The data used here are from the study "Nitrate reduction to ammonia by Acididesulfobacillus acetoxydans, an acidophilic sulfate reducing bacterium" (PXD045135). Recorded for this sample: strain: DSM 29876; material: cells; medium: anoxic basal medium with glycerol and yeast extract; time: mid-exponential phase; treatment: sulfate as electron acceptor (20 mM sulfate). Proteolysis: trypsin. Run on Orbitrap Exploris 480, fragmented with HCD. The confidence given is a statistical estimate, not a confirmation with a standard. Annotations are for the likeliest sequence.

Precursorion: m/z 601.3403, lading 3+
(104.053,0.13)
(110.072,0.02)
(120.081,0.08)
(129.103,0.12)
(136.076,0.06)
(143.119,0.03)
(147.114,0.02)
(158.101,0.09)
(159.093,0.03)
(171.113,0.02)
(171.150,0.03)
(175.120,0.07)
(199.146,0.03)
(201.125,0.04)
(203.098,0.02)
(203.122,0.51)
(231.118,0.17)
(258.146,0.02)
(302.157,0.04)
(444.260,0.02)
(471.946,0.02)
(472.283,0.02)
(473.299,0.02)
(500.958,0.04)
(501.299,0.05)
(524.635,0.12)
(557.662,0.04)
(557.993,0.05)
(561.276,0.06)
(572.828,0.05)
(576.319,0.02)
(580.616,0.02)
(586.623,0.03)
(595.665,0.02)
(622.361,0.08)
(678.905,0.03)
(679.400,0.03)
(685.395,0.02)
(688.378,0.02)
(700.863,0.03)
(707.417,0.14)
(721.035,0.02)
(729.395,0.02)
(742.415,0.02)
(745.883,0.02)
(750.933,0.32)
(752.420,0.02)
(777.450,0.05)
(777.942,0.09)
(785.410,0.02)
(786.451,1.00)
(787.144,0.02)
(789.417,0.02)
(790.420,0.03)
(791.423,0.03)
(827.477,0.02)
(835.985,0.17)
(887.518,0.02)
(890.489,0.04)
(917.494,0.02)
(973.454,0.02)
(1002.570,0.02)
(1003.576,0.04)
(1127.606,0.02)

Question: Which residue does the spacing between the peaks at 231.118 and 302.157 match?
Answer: Delta = 71.039; match: alanine (A) (residue mass 71.037).

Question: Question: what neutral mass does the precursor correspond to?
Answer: Evaluating 3 × (m/z − 1.00728) gives 1800.999 Da.

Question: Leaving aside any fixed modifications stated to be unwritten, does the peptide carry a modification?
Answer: None.

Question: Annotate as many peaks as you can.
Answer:
- y1, 175.120
- y4, 473.299
- y8, 887.518
- y8 2+, 444.260
- y10 2+, 572.828
- y11 2+, 622.361
- y12 2+, 678.905
- y13 2+, 707.417
- y14 2+, 750.933
- y14 3+, 500.958
- y15 3+, 524.635
- y16 2+, 835.985
- y16 3+, 557.662
- b2, 231.118
- b3, 302.157
- y14-NH3 2+, 742.415
- y15-H2O 2+, 777.450
- y15-NH3 2+, 777.942
- y16-NH3 2+, 827.477
- a2, 203.122
- precursor-NH3 3+, 595.665
- internal-VA-CO, 143.119
- internal-VA, 171.113
- internal-KE, 258.146
- internal-KELT, 472.283
- immonium M, 104.053
- y16 3+ isotope, 557.993

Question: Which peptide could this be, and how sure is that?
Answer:
#1 MVASGLVKELTAEAARR, 0.95